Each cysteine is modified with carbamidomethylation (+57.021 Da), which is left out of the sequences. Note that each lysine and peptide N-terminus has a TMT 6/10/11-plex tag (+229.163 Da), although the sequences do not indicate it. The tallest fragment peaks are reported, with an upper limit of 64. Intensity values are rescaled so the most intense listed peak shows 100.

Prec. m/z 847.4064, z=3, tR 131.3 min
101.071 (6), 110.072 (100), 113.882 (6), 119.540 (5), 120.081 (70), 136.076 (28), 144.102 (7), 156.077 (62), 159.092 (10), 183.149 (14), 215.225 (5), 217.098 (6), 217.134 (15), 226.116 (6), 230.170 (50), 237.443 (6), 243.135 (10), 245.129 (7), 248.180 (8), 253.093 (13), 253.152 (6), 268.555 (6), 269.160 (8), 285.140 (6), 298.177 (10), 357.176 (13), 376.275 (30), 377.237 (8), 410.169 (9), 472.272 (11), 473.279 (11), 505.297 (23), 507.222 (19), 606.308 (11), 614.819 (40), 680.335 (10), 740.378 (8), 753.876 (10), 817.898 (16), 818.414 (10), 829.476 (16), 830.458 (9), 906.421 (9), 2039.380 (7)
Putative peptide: FQPLNFHDMFQPFFDMIH, probability 0.99
PTMs: only the fixed ones | Molecular formula: C119[13C]4H167N26[15N]O28S2 | Monoisotopic mass: 2539.2020 Da | Mass error: -1.8 ppm | Cleavages seen: 9 of 17 | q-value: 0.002 | Protein match: Clusterin (CLU, P25473) | Organism: Canis lupus | Neutral mass: 2539.197 Da | Specificity: one end was not made by the enzyme
Ion assignments: Imm-Q 101.071 | Imm-H 110.072 | Imm-F 120.081 | y1 156.077 | internal PF-28 217.134 | internal QP 226.116 | whole tag 230.170 | internal PF 245.129 | internal HD 253.093 | y2 269.160 | b1 377.237 | internal FFD 410.169 | b2 505.297 | internal PFFD 507.222 | b8-17(2+) 606.308 | b8(2+) 614.819 | b9(2+) 680.335 | b10(2+) 753.876 | b11(2+) 817.898 | b5 829.476 | y7 906.421

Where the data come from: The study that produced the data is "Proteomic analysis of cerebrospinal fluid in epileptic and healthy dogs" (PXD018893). The biological source of the sample is Canis lupus familiaris. Sample conditions: material: cerebrospinal fluid. Digestion enzyme: trypsin. The spectra were recorded on Q Exactive Plus.